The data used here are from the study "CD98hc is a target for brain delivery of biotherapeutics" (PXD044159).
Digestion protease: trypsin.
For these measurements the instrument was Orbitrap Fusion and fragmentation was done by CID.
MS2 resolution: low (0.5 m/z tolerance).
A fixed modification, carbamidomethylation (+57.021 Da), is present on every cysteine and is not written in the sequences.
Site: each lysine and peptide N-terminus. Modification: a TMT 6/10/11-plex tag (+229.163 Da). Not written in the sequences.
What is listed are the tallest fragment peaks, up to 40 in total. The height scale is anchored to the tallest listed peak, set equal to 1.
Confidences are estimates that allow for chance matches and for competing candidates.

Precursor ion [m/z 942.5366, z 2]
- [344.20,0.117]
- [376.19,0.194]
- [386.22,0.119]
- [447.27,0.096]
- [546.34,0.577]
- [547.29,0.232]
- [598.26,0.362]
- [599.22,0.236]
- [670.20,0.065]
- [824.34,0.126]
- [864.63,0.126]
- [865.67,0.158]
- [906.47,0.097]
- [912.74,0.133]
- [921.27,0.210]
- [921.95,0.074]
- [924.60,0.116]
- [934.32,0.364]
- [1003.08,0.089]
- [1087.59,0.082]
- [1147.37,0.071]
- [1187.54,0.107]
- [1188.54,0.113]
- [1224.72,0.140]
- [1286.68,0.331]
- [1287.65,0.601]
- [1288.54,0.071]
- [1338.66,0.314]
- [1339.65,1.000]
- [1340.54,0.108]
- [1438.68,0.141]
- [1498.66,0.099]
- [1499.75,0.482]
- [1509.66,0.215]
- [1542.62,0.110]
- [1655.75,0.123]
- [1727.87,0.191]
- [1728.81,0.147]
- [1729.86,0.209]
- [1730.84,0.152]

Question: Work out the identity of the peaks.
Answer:
y3: 546.34
p-NH3²⁺: 934.32
b3: 598.26
y9: 1286.68
b9: 1338.66
y3 isotope: 547.29
y1: 376.19
y5: 824.34
b1: 386.22
y8: 1187.54
y11: 1498.66
y6-NH3: 906.47
y2: 447.27
b9²⁺: 670.20

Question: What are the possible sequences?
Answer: RPDVTYVYDVAK
Confidence: confident